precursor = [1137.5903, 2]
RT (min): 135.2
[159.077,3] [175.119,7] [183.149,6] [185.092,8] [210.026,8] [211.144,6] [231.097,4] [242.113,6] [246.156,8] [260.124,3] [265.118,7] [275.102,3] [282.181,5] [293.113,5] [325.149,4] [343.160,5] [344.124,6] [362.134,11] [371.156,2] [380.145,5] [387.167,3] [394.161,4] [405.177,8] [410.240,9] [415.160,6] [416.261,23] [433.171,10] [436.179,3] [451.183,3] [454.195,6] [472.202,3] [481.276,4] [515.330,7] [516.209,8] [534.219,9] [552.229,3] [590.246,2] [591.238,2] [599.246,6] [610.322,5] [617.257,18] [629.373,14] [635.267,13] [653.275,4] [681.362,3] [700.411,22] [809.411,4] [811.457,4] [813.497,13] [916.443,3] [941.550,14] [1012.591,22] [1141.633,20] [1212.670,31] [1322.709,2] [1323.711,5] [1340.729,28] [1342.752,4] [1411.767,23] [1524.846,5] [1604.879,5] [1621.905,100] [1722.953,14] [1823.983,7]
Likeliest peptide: EYSATTPLAQAEAQIANVGLAR (0.99)
Monoisotopic mass: 2273.1652 Da
Error: +0.4 ppm
Matched intensity: 81%
Cleavages seen: 19 of 21
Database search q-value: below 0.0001
Taxon: Leishmania tarentolae
Neutral mass: 2273.166 Da
Stretches of unproven order: E1-Y2, G19-L20
Interpreted peaks:
[159.077,3](internal-SA) [175.119,7](y1) [183.149,6](internal-PL-CO) [185.092,8](unassigned) [210.026,8](unassigned) [211.144,6](internal-PL) [231.097,4](unassigned) [242.113,6](internal-SAT-H2O) [246.156,8](y2) [260.124,3](internal-SAT) [265.118,7](a2) [275.102,3](b2-H2O) [282.181,5](internal-PLA) [293.113,5](b2) [325.149,4](unassigned) [343.160,5](unassigned) [344.124,6](unassigned) [362.134,11](b3-H2O) [371.156,2](unassigned) [380.145,5](b3) [387.167,3](unassigned) [394.161,4](unassigned) [405.177,8](unassigned) [410.240,9](internal-PLAQ) [415.160,6](unassigned) [416.261,23](y4) [433.171,10](b4-H2O) [436.179,3](unassigned) [451.183,3](b4) [454.195,6](unassigned) [472.202,3](unassigned) [481.276,4](internal-PLAQA) [515.330,7](y5) [516.209,8](unassigned) [534.219,9](b5-H2O) [552.229,3](b5) [590.246,2](unassigned) [591.238,2](unassigned) [599.246,6](unassigned) [610.322,5](internal-PLAQAE) [617.257,18](unassigned) [629.373,14](y6) [635.267,13](b6-H2O) [653.275,4](b6) [681.362,3](unassigned) [700.411,22](y7) [809.411,4](unassigned) [811.457,4](y16 2+) [813.497,13](y8) [916.443,3](b9-H2O) [941.550,14](y9) [1012.591,22](y10) [1141.633,20](y11) [1212.670,31](y12) [1322.709,2](y13-H2O) [1323.711,5](y13-NH3) [1340.729,28](y13) [1342.752,4](unassigned) [1411.767,23](y14) [1524.846,5](y15) [1604.879,5](y16-NH3) [1621.905,100](y16) [1722.953,14](y17) [1823.983,7](y18)

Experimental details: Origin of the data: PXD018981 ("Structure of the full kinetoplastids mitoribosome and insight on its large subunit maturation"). The study's record names Leishmania tarentolae and Trypanosoma cruzi cruzi. Proteins were cut into peptides with trypsin. Instrument of acquisition: Q Exactive.